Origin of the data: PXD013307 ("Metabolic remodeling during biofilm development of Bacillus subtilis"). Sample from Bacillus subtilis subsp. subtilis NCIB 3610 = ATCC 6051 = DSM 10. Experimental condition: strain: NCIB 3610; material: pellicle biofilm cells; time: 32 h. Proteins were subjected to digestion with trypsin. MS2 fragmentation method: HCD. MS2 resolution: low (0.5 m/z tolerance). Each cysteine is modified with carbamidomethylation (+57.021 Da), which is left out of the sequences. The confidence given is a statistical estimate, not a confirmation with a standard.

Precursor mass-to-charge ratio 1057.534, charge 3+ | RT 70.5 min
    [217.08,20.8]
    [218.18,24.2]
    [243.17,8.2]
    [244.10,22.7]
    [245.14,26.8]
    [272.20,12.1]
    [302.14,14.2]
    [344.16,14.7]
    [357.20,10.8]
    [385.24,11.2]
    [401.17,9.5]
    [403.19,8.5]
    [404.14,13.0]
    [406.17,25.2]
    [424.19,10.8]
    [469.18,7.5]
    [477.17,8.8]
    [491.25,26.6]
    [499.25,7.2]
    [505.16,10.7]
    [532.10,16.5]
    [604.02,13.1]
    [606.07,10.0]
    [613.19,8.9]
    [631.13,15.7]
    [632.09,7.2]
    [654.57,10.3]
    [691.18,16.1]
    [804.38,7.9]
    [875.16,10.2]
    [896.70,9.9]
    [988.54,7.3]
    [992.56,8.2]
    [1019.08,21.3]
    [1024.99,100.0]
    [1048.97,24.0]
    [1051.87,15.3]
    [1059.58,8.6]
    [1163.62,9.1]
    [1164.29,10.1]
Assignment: VPFGTEVDEEYLLEIEREAFLSLSGEAK (confidence 0.90)
Chemical formula: C143H220N32O49
Theoretical neutral mass: 3169.5707 Da
Backbone bonds with an ion: 13 of 27
Taxon: Bacillus subtilis
Measured neutral mass: 3169.580 Da
Assigned peaks:
218.18 y2 +AK
404.14 y4 +GE
491.25 y5 +S
604.02 y6 +L
691.18 y7 +S
804.38 y8 +L
654.57 y12^2
896.70 y16^2
1163.62 y20^2
1024.99 y27^3
344.16 b3 +VPF
401.17 b4 +G
631.13 b6 +TE
613.19 b6-H2O
632.09 b6 iso1